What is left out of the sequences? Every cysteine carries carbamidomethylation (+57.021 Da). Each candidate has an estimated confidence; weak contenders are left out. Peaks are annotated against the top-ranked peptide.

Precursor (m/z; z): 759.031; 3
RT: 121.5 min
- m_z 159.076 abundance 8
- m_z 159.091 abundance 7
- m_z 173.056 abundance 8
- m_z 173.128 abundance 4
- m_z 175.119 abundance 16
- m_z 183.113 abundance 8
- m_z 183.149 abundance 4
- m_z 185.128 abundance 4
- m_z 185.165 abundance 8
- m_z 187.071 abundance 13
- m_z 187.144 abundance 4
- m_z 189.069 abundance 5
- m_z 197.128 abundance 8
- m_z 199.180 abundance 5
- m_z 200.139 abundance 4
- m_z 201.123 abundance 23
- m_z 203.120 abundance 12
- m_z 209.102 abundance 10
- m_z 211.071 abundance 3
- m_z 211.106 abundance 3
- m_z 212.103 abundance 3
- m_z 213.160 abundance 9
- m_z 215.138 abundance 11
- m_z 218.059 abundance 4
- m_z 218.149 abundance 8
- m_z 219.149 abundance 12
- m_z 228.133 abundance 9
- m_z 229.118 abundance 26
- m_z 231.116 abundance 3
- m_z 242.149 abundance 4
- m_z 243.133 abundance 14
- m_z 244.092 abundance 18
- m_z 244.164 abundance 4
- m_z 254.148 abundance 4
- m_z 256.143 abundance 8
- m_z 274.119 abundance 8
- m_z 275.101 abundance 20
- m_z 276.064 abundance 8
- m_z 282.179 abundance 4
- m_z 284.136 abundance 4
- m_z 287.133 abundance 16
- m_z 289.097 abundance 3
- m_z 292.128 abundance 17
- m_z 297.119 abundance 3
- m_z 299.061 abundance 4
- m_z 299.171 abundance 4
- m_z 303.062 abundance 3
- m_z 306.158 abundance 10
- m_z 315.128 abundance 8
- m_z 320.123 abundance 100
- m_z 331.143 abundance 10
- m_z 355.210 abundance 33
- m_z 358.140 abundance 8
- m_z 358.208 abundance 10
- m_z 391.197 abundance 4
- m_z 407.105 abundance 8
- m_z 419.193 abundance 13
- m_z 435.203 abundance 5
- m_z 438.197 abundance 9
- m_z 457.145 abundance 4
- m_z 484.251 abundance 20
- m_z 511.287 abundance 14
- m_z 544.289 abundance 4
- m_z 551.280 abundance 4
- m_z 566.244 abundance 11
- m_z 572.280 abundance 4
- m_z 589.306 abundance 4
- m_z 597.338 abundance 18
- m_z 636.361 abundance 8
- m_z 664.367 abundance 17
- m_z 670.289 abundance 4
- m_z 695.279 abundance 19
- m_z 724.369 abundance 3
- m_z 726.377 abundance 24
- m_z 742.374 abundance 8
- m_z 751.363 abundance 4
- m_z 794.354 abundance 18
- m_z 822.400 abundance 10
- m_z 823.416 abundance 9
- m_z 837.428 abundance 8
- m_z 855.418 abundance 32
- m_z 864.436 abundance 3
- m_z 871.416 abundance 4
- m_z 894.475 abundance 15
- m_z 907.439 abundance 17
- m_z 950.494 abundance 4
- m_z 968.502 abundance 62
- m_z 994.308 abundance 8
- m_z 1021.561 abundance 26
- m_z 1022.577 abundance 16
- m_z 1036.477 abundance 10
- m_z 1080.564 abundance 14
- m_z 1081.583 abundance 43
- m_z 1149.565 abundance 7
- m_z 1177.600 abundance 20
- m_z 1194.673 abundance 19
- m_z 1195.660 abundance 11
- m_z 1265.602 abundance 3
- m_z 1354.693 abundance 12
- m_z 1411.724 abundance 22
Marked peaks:
* 218.149 = y2
* 355.210 = y3
* 484.251 = y4
* 597.338 = y5
* 299.171 = y5++
* 726.377 = y6
* 855.418 = y7
* 968.502 = y8
* 1081.583 = y9
* 1194.673 = y10
* 1354.693 = y11
* 1411.724 = y12
* 173.056 = b2
* 320.123 = b3
* 419.193 = b4
* 200.139 = y2-H2O
* 201.123 = y2-NH3
* 950.494 = y8-H2O
* 292.128 = a3
* 391.197 = a4
* 244.092 = int(GEG)
* 289.097 = int(AGC)
* 315.128 = int(GEGA)
* 331.143 = int(GCL)
Candidates, best first: {"DGFVMGEGAGCLILEELEHAK": 0.99}
Formula: C98H155N25O33S2
Calculated monoisotopic mass: 2274.0661 Da
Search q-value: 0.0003
Observed mass: 2274.071 Da
Apparently also in the isolation window: CDMVDDEEMLELVEMEMR, 3+, precursor 758.64. Ions: y1 175.119, b2 276.064, y2 306.158, b3 407.105, y3 435.203, y4 566.244, y5 695.279, y6 794.354, y7 907.439, b8 994.308, y8 1036.477, y9 1149.565

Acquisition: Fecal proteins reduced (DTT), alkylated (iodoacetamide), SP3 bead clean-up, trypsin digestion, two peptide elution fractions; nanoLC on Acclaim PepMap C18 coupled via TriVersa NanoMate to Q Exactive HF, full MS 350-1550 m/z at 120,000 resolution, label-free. Sample conditions: organism: human gut metagenome; material: feces. Proteins were proteolysed with trypsin. The spectra were recorded on Q Exactive HF.